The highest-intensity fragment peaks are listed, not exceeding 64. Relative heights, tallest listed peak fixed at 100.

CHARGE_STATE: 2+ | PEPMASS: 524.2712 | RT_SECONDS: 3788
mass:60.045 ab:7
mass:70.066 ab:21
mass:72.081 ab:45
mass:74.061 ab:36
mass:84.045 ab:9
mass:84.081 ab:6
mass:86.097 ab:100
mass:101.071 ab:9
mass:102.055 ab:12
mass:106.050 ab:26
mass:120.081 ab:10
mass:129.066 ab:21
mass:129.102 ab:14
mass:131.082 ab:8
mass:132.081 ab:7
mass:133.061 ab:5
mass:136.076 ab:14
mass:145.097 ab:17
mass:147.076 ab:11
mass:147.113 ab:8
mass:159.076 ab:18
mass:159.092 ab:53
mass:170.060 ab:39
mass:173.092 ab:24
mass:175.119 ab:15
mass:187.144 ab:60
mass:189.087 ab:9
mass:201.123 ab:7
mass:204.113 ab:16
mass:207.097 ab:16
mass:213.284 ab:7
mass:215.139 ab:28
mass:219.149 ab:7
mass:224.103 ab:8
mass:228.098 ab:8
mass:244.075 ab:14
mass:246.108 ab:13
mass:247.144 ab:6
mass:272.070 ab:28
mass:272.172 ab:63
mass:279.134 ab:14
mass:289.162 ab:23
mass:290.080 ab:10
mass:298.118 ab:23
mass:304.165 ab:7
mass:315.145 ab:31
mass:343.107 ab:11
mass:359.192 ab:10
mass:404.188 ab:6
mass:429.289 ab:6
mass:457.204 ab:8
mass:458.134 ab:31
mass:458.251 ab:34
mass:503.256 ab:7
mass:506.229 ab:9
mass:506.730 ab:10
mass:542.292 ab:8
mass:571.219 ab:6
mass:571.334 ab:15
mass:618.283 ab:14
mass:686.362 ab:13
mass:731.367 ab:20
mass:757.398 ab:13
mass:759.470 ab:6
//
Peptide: TLNNVEIGTS
Probability correct: 60%
Precursor neutral mass: 1046.528 Da
Marked peaks: 60.045: immonium S, 72.081: immonium V, 74.061: a1, 84.045: immonium E-H2O, 86.097: immonium L/I, 102.055: immonium E, 106.050: y1, 187.144: a2, 189.087: y2-H2O, 207.097: y2, 215.139: b2, 246.108: y3-H2O, 359.192: y4-H2O, 457.204: internal NNVE, 542.292: b5

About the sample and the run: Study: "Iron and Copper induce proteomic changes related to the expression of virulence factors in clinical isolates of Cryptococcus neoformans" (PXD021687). Sampled organism(s): Cryptococcus neoformans VNI. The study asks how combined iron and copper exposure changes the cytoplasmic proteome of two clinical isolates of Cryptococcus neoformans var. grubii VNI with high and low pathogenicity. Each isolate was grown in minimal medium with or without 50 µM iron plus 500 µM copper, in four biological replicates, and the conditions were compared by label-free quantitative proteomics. Sample conditions: strain: clinical isolate 2807 (VNI); material: cytoplasmic protein extract of yeast cells; medium: minimal medium. Peptides were produced with trypsin as the protease. Instrument | Q Exactive HF.